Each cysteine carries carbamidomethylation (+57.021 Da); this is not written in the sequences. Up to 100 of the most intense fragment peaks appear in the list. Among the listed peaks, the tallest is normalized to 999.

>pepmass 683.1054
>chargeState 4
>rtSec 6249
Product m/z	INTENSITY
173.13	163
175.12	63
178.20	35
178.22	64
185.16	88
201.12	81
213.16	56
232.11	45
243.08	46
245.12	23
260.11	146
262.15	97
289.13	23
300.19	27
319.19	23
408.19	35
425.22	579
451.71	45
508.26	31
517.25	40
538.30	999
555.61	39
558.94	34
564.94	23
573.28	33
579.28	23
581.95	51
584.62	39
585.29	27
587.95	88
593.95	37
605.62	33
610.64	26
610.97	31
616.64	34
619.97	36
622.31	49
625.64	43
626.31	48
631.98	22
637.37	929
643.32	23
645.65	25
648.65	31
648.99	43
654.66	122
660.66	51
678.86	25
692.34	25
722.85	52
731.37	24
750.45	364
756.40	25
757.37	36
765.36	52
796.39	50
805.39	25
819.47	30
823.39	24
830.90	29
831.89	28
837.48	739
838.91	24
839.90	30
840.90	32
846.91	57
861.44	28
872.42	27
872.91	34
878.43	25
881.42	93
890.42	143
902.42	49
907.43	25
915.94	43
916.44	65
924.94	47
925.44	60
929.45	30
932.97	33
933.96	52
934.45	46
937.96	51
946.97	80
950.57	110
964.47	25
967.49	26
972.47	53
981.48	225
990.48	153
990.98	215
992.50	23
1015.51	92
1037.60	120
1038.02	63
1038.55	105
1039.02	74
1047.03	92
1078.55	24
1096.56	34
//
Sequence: VCKEFTHLGKEDFTSLSLVLYSR
Conf.: 99%
Next best: none
PTMs: only the fixed ones
Theoretical neutral mass: 2728.3894 Da
Error: +1.1 ppm
Share of listed intensity explained: 75%
Backbone bonds with an ion: 16 of 22
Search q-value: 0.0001
From protein: Vitamin D-binding protein (GC, F6WR51)
Residues: 44-66
Taxon: Macaca mulatta
Residues whose order the peaks leave open: V1-C2, K3-E4, F5-T6, G9-D12
Ions assigned: 175.12 y(1), 262.15 y(2), 425.22 y(3), 538.30 y(4), 637.37 y(5), 319.19 y(5)++, 750.45 y(6), 837.48 y(7), 950.57 y(8), 1037.60 y(9), 260.11 b(2), 517.25 b(4), 765.36 b(6), 902.42 b(7), 451.71 b(7)++, 1015.51 b(8), 508.26 b(8)++, 722.85 b(12)++, 796.39 b(13)++, 846.91 b(14)++, 564.94 b(14)+++, 890.42 b(15)++, 593.95 b(15)+++, 946.97 b(16)++, 990.48 b(17)++, 660.66 b(17)+++, 1047.03 b(18)++, 1096.56 b(19)++, 731.37 b(19)+++, 245.12 y(2)-NH3, 408.19 y(3)-NH3, 819.47 y(7)-H2O, 756.40 y(13)-H2O++, 881.42 b(15)-H2O++, 937.96 b(16)-H2O++, 981.48 b(17)-H2O++, 1038.02 b(18)-H2O++, 232.11 a(2), 678.86 parent-NH3++++, 173.13 int. SL-CO, 185.16 int. LV-CO, 201.12 int. SL, 213.16 int. LV, 289.13 int. CK, 300.19 int. SLV, 990.98 b(17)++ M+1

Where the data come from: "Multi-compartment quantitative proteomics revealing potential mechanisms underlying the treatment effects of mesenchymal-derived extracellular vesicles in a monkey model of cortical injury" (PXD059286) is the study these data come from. Sample: Macaca mulatta. High Select depletion of abundant plasma proteins, detergent-cocktail extraction, precipitation and on-pellet trypsin digestion (SEPOD); nano-LC on 65 cm CSH C18 column, 180 min gradient, Orbitrap Fusion Lumos DDA, 240k MS1, HCD MS2 in Orbitrap. The sample: material: depleted plasma; health: cortical injury of primary motor cortex; time: 14 days after injury (before second infusion). The digest was prepared with trypsin. Acquisition details: instrument Orbitrap Fusion Lumos, fragmentation HCD.